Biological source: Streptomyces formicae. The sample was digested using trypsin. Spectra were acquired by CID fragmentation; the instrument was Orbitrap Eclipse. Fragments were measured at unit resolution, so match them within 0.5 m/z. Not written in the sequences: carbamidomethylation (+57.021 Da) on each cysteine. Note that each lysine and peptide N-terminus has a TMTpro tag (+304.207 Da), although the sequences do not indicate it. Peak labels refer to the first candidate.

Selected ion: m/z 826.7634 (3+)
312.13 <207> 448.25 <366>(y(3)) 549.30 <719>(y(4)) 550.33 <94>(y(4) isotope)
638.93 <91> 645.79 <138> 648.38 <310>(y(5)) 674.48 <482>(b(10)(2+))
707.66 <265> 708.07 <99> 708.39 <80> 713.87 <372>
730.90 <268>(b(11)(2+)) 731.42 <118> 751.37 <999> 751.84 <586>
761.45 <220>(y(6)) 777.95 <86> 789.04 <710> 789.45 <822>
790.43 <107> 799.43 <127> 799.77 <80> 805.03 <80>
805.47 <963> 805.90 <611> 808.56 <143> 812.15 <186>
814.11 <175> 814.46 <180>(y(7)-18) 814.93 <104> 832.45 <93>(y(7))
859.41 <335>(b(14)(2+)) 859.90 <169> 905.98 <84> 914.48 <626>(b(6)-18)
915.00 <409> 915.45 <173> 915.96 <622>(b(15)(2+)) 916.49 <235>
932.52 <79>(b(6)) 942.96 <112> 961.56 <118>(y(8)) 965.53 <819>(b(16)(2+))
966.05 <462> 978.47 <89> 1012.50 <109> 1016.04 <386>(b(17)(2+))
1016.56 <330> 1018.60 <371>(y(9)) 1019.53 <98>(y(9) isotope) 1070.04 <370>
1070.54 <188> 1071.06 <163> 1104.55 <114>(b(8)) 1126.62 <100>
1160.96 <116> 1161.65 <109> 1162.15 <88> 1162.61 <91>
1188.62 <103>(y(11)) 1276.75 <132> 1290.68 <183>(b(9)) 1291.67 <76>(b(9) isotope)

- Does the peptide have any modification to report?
  No reportable modification.

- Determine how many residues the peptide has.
  Peptide length = 20 residues.

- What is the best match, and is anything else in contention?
  GWIEAADGWGLGEALVTCLR
Assignment confidence: 99%

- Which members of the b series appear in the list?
  b6, b8, b9, b10, b11, b14, b15, b16 and b17.

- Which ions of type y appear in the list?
  y3, y4, y5, y6, y7, y8, y9 and y11.

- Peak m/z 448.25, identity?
  For m/z 448.25, the assignment is y(3): the last 3 residues (CLR), charge 1+.

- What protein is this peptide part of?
  Uroporphyrinogen-III synthase / response regulator (KY5_3114c, A0A291Q926), residues 86 to 105.